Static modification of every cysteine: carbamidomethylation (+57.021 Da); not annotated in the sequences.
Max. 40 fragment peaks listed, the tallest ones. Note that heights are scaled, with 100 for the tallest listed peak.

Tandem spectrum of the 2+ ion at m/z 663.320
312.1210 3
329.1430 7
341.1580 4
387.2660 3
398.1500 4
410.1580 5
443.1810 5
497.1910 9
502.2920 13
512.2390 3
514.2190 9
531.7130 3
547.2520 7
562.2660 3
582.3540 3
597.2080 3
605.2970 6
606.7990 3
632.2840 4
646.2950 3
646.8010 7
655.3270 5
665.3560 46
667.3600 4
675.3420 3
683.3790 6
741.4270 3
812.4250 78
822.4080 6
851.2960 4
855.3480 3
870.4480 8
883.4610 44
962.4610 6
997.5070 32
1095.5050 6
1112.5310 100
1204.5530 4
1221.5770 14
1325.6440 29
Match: NVDNAFYDIVR
Estimated confidence: very high
Other candidates: n/a
Modified residues: none; Formula: C59H88N16O19; Theoretical neutral mass: 1324.6412 Da; Bond coverage: 7 of 10; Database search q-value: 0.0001; Protein: Ras-domain-containing protein (PDIGIT_LOCUS15299, A0A9W4XX78); Neutral mass: 1324.625 Da
Labelled peaks: 312.1210 b3-NH3+; 329.1430 b3+; 387.2660 y3+; 443.1810 b4+; 497.1910 b5-NH3+; 502.2920 y4+; 514.2190 b5+; 665.3560 y5+; 812.4250 y6+; 883.4610 y7+; 997.5070 y8+; 1095.5050 y9-NH3+; 1112.5310 y9+; 1325.6440 precursor+

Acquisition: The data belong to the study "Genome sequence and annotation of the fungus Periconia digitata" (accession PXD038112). The sample was obtained from Periconia digitata. Experimental condition: strain: Y3 (CNCM I-4278); material: mycelium. Enzymatic digestion was performed using trypsin. These spectra were measured on timsTOF Pro.